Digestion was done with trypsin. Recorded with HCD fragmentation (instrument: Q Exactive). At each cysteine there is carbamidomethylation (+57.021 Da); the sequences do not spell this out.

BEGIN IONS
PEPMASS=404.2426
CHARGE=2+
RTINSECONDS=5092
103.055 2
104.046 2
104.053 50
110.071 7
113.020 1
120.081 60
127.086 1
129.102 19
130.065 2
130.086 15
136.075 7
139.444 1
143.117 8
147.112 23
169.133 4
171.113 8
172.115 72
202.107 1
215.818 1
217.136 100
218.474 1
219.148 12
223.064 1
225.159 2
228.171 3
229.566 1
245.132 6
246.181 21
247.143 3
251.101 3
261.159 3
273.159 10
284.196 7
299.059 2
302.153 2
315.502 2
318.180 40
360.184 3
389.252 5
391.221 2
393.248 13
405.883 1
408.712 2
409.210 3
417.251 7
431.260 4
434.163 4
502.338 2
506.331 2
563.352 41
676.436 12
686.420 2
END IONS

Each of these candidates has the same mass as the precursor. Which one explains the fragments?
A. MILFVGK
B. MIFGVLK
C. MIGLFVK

MIGLFVK, option C. Tally of matched b and y ions: 4 for A, 4 for B and 8 for C.

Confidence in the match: confident, 99%
Marked peaks: 147.112 y1, 246.181 y2, 393.248 y3, 506.331 y4, 563.352 y5, 676.436 y6, 245.132 b2, 302.153 b3, 129.102 y1-H2O, 130.086 y1-NH3, 228.171 y2-H2O, 217.136 a2, 143.117 IG-CO internal, 171.113 IG internal, 219.148 FV-CO internal, 247.143 FV internal, 261.159 LF internal, 284.196 IGL internal, 318.180 GLF internal, 417.251 GLFV internal, 431.260 IGLF internal, 104.053 immonium M, 120.081 immonium F